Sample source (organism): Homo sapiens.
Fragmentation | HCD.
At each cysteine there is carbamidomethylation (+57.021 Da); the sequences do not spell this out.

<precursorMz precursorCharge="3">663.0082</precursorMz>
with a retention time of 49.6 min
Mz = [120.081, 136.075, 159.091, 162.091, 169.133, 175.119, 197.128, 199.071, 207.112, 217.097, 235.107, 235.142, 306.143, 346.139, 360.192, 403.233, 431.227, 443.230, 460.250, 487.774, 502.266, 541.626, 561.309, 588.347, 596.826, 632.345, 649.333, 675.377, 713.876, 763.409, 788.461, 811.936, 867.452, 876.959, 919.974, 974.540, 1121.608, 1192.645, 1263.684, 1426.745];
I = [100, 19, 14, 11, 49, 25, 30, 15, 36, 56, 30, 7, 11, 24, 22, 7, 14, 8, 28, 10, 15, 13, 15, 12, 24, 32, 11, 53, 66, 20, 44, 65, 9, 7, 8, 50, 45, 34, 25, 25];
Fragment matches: 876.96: y15^2, 235.11: b2, 443.23: y4-H2O, 217.10: b2-H2O, 346.14: b3-H2O, 207.11: a2, 306.14: internal-YAA, 360.19: internal-PVY, 431.23: internal-PVYA, 502.27: internal-PVYAA, 649.33: internal-PVYAAF, 120.08: imm F, 136.08: imm Y, 159.09: imm W
Assignment: FSEPVYAAFWLSKKENA (confidence 0.60); else another sequence or form (confidence 0.40)